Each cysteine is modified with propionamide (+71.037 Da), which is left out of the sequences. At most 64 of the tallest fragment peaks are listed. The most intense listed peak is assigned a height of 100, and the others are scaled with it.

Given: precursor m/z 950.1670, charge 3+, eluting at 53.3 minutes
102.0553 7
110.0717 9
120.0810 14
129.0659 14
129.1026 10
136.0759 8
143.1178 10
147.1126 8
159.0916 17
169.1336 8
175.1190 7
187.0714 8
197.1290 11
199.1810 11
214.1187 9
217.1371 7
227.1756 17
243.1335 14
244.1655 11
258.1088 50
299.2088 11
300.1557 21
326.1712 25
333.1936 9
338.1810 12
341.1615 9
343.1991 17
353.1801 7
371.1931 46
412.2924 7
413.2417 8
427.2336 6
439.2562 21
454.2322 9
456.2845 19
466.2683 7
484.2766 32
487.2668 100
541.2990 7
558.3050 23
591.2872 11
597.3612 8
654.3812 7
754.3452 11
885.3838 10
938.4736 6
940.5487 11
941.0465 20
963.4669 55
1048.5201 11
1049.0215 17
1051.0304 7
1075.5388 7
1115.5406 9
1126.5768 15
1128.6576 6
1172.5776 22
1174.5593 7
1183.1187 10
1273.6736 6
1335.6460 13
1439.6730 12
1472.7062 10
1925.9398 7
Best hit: AGELLLGVGIPVEQHYGPMSEIAPGWK
Confidence: confident
Modified residues: none
Precursor mass error: +5.7 ppm
Matched intensity: 76%
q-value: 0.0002
Neutral mass: 2847.479 Da
Residues whose order the peaks leave open: A1-G2, G9-I10, P11-Q14, G17-I22, P24-G25
Peak labels: 102.0553 (imm E), 110.0717 (imm H), 129.0659 (b2), 129.1026 (y1-H2O), 136.0759 (imm Y), 147.1126 (y1), 159.0916 (imm W), 169.1336 (PV-CO internal), 187.0714 (GE internal), 197.1290 (PV internal), 199.1810 (LL-CO internal), 214.1187 (GVG internal), 227.1756 (LL internal), 243.1335 (EL internal), 258.1088 (b3), 300.1557 (GEL internal), 326.1712 (PVE internal), 333.1936 (y2), 341.1615 (PGW internal), 343.1991 (a4), 353.1801 (b4-H2O), 371.1931 (b4), 413.2417 (GELL internal), 439.2562 (IPVE internal), 454.2322 (PVEQ internal), 456.2845 (a5), 466.2683 (b5-H2O), 484.2766 (b5), 487.2668 (y4), 558.3050 (y5), 591.2872 (PVEQH internal), 597.3612 (b6), 654.3812 (b7), 963.4669 (y17++), 1048.5201 (y19++), 1049.0215 (y19++ isotope), 1172.5776 (y11), 1335.6460 (y12), 1472.7062 (y13), 1925.9398 (y17)

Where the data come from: The digest was prepared with trypsin. The measurements were made on Q Exactive.